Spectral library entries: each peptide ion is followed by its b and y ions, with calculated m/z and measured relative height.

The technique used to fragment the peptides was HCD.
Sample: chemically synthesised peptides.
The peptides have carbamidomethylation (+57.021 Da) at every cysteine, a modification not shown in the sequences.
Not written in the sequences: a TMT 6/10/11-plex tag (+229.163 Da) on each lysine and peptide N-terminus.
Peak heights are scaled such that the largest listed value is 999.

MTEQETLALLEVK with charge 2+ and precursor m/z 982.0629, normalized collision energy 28
x=361.211 y=430 (b1), x=376.276 y=999 (y1), x=475.344 y=789 (y2), x=591.301 y=300 (b3), x=604.387 y=519 (y3)
x=717.471 y=410 (y4), x=719.360 y=210 (b4), x=830.555 y=509 (y5), x=848.402 y=440 (b5), x=901.592 y=480 (y6)
x=949.450 y=230 (b6), x=1062.534 y=430 (b7), x=1115.724 y=290 (y8), x=1133.571 y=390 (b8), x=1246.655 y=579 (b9)
x=1359.739 y=270 (b10), x=1488.782 y=300 (b11)

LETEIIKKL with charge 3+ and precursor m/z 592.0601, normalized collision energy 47
x=132.102 y=10 (y1), x=343.254 y=609 (b1), x=423.812 y=60 (y3²⁺), x=472.297 y=559 (b2), x=480.355 y=130 (y4²⁺)
x=489.360 y=440 (y2), x=536.897 y=90 (y5²⁺), x=573.345 y=250 (b3), x=601.418 y=40 (y6²⁺), x=643.410 y=60 (b7²⁺)
x=651.942 y=140 (y7²⁺), x=702.387 y=999 (b4), x=716.463 y=110 (y8²⁺), x=815.471 y=549 (b5), x=846.618 y=130 (y3)
x=928.555 y=200 (b6), x=959.702 y=90 (y4), x=1072.786 y=30 (y5)

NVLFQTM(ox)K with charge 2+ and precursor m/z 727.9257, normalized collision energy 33
x=344.213 y=939 (b1), x=376.276 y=420 (y1), x=443.282 y=999 (b2), x=523.311 y=70 (y2), x=556.366 y=739 (b3)
x=624.359 y=120 (y3), x=703.434 y=290 (b4), x=752.417 y=90 (y4), x=831.493 y=140 (b5), x=899.486 y=100 (y5)
x=932.540 y=80 (b6), x=1012.570 y=80 (y6), x=1079.576 y=10 (b7), x=1111.638 y=30 (y7)

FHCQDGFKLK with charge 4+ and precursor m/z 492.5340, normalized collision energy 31
x=257.652 y=170 (b2²⁺), x=337.668 y=210 (b3²⁺), x=376.276 y=200 (y1), x=377.239 y=250 (b1), x=401.697 y=150 (b4²⁺)
x=423.812 y=270 (y3²⁺), x=459.210 y=290 (b5²⁺), x=485.279 y=150 (y8³⁺), x=487.721 y=60 (b6²⁺), x=489.360 y=140 (y2)
x=493.592 y=60 (b8³⁺), x=497.347 y=190 (y4²⁺), x=514.298 y=719 (b2), x=525.857 y=919 (y5²⁺), x=530.966 y=50 (y9³⁺)
x=583.371 y=999 (y6²⁺), x=647.400 y=509 (y7²⁺), x=674.328 y=90 (b3), x=727.416 y=210 (y8²⁺)

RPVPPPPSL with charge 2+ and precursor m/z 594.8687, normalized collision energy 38
x=316.187 y=40 (y3), x=340.226 y=270 (b4²⁺), x=386.271 y=50 (b1), x=388.753 y=999 (b5²⁺), x=413.239 y=160 (y4)
x=437.279 y=470 (b6²⁺), x=485.805 y=60 (b7²⁺), x=510.292 y=60 (y5), x=529.321 y=60 (b8²⁺), x=582.393 y=70 (b3)
x=607.345 y=50 (y6), x=679.445 y=20 (b4), x=776.498 y=20 (b5)